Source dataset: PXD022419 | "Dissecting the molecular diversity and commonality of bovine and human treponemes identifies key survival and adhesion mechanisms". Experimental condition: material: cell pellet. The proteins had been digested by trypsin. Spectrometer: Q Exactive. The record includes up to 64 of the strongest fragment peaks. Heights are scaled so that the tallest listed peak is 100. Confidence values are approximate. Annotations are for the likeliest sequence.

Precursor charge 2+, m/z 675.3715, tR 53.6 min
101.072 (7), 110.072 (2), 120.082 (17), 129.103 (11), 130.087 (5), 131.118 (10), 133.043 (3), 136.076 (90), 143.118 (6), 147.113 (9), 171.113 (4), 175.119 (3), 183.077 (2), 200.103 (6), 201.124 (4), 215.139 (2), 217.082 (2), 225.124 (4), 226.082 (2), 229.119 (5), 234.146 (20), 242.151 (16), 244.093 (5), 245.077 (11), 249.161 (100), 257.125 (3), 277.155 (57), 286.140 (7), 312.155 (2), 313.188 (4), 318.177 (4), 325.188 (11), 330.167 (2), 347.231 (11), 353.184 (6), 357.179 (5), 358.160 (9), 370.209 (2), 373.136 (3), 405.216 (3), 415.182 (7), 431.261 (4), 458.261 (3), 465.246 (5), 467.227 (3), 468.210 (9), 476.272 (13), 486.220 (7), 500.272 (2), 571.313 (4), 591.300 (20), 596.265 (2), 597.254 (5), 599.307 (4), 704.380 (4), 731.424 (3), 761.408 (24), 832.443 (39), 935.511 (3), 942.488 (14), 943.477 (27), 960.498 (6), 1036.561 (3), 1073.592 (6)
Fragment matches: 101.072 immonium Q | 129.103 y1-H2O | 130.087 y1-NH3 | 136.076 immonium Y | 143.118 int GI-CO | 147.113 y1 | 171.113 int GI | 200.103 int QA | 201.124 int LS | 217.082 int DE-CO | 229.119 int ID | 234.146 y2 | 242.151 int IQ | 245.077 int DE | 249.161 a2 | 257.125 int QAG | 277.155 b2 | 286.140 int GID | 312.155 int ELS-H2O | 313.188 int IQA | 330.167 int ELS | 347.231 y3 | 357.179 int AGID | 358.160 int IDE | 370.209 int IQAG | 405.216 int YIQ | 415.182 int GIDE | 458.261 y4-H2O | 476.272 y4 | 591.300 y5 | 704.380 y6 | 761.408 y7 | 832.443 y8 | 942.488 y9-H2O | 943.477 y9-NH3 | 960.498 y9 | 1073.592 y10
Call: LYIQAGIDELSK
Posterior probability: 0.99
Calculated mass: 1348.7238 Da
Matched intensity: 82%
Backbone bonds with an ion: 10 of 11
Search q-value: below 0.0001
Source protein: Lipoprotein (HMPREF9195_00249, A0AA87NRG9)
Position in protein: 141-152
Stretches of unproven order: L1-Y2